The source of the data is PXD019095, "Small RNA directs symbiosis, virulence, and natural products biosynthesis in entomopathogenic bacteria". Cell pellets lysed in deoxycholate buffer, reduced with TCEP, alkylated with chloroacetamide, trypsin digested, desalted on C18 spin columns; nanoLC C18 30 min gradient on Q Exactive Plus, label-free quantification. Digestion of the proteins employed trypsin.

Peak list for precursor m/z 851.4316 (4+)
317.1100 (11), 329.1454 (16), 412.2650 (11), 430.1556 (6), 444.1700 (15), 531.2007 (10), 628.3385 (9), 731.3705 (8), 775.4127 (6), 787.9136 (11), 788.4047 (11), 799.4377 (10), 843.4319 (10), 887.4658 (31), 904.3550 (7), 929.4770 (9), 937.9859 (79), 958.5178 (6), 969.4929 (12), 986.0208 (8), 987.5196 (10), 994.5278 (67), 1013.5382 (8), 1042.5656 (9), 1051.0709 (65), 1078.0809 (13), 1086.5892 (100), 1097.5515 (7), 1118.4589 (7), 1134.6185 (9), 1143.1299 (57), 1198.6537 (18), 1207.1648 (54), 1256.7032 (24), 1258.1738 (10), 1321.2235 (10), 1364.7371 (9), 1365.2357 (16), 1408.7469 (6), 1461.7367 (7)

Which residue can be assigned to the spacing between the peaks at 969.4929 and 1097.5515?
Delta = 128.0586; match: glutamine (Q) (residue mass 128.0586).

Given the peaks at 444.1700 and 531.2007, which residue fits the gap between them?
Taking the difference yields 87.0307, in agreement with serine (S), residue mass 87.0320.

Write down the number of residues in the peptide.
The peptide is 31 residues long.

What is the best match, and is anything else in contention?
DVNDSGSSEVQIALLTAQINHLQGHFSEHKK [99%]

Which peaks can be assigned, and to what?
y3 (412.2650) | y5 (628.3385) | y6 (775.4127) | y8 (969.4929) | y9 (1097.5515) | y12 (1461.7367) | y12 2+ (731.3705) | y13 2+ (787.9136) | y15 2+ (887.4658) | y16 2+ (937.9859) | y17 2+ (994.5278) | y18 2+ (1051.0709) | y19 2+ (1086.5892) | y20 2+ (1143.1299) | y21 2+ (1207.1648) | y22 2+ (1256.7032) | y23 2+ (1321.2235) | y24 2+ (1364.7371) | b3 (329.1454) | b4 (444.1700) | b5 (531.2007) | b11 (1118.4589) | y14-NH3 2+ (843.4319) | y16-NH3 2+ (929.4770) | y17-NH3 2+ (986.0208) | y18-NH3 2+ (1042.5656) | y19-NH3 2+ (1078.0809) | y20-NH3 2+ (1134.6185) | y21-NH3 2+ (1198.6537) | int NDS (317.1100) | y13 2+ M+1 (788.4047) | y24 2+ M+1 (1365.2357)

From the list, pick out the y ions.
y3, y5, y6, y8, y9, y12, y13, y15, y16, y17, y18, y19, y20, y21, y22, y23 and y24.